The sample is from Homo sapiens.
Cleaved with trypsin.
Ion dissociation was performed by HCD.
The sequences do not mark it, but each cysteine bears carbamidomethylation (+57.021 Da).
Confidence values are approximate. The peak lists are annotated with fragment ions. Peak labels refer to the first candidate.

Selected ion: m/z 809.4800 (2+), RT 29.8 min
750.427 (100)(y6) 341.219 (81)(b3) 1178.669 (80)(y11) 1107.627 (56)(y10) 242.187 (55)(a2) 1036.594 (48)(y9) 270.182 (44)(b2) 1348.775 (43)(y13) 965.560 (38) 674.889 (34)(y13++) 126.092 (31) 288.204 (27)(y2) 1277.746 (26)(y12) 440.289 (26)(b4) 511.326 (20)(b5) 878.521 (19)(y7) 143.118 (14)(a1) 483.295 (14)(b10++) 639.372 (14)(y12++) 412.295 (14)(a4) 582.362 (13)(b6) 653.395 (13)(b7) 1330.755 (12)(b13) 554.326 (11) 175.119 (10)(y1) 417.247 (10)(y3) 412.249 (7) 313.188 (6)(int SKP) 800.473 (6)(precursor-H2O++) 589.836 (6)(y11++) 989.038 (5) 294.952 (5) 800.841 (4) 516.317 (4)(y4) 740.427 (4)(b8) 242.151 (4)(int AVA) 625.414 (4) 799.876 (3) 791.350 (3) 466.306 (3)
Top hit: [Acetyl]-KVAVAAASKPHVEIR
Match probability: 99%
Modifications: acetylation on the N-terminus; Calculated mass: 1616.9362 Da; Bond coverage: 13 of 14; Source protein: Cellular retinoic acid-binding protein 1 (CRABP1, P29762); Position in protein: 31-45; Taxon: Homo sapiens; Measured neutral mass: 1616.945 Da